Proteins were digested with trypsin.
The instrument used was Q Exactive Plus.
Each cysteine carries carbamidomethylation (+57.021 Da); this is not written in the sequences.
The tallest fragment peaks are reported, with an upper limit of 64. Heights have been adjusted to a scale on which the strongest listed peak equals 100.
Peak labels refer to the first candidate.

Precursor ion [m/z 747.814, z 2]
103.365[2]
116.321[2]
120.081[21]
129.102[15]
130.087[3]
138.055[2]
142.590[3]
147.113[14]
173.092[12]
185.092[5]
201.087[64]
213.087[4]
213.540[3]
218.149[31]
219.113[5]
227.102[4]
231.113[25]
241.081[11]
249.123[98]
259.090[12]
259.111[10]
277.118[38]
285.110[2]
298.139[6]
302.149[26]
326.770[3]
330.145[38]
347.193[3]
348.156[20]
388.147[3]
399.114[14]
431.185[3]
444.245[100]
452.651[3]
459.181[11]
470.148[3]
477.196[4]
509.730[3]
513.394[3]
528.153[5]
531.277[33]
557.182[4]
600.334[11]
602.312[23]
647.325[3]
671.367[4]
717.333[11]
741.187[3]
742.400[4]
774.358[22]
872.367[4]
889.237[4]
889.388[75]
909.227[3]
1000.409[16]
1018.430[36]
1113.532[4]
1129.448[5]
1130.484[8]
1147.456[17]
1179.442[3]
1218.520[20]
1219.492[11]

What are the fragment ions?
444.245 = y4+, 249.123 = a2+, 889.388 = y9+, 201.087 = AE internal, 277.118 = b2+, 330.145 = b3-H2O+, 1018.430 = y10+, 531.277 = y5+, 218.149 = y2+, 602.312 = y6+, 774.358 = y8+, 120.081 = imm F, 348.156 = b3+, 1218.520 = y12+, 1000.409 = y10-H2O+, 129.102 = y1-H2O+, 147.113 = y1+, 259.090 = EE internal, 173.092 = AE-CO internal, 717.333 = y7+, 459.181 = b4-H2O+, 241.081 = EE-H2O internal, 259.111 = b2-H2O+, 298.139 = PEA internal, 219.113 = FA internal, 185.092 = SP internal, 227.102 = PE internal, 477.196 = b4+, 872.367 = y9-NH3+, 347.193 = y3+, 130.087 = y1-NH3+

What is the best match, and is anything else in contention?
EFAEEN[Deamidated]GDASPEAK
Reliability: 99%